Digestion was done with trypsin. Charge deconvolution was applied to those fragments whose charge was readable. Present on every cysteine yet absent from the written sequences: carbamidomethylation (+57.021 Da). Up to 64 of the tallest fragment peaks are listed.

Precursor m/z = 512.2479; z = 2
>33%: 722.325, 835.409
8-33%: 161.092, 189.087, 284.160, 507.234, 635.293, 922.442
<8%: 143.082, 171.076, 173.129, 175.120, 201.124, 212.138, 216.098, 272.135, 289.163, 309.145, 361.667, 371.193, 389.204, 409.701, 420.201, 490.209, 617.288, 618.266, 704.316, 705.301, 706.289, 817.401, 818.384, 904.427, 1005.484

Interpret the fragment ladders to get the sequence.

The precursor at m/z 512.2479 with charge 2+ has a neutral mass of 1022.481 Da.

y fragments, read from the C-terminus, starting with one water and one proton (19.018):
y1 175.120: +156.102 = R
y2 289.163: +114.043 = N
y3 420.201: +131.038 = M
y4 507.234: +87.033 = S
y5 635.293: +128.059 = Q
y6 722.325: +87.032 = S
y7 835.409: +113.084 = L/I
y8 922.442: +87.033 = S
MH+ minus the last y ion: 101.05 = T

b-ion ladder, read starting at the N-terminus, from a single proton (1.007):
b2 189.087: +188.080 = a gap that fits G + M, or S + T (order open)
b4 389.204: +200.117 = a gap that fits L/I + S, or T + V (order open)

TSLSQSMNR matches; calculated mass 1022.481 Da. Caveat: nothing in these steps tells L from I.

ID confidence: 99%
Matched peaks:
y6 722.325
y7 835.409
y4 507.234
y5 635.293
b2 189.087
a2 161.092
b3-H2O 284.160
y8 922.442
int SL-CO 173.129
int SL 201.124
y6-NH3 705.301
y3 420.201
y5-NH3 618.266
b2-H2O 171.076
y1 175.120
y6-H2O 704.316
y2 289.163
y7-NH3 818.384
y2-NH3 272.135
int SQ 216.098
y5-H2O++ 309.145
y5-H2O 617.288
y7-H2O 817.401
y4-NH3 490.209
b4-H2O 371.193
y6++ 361.667
y8-H2O 904.427
b4 389.204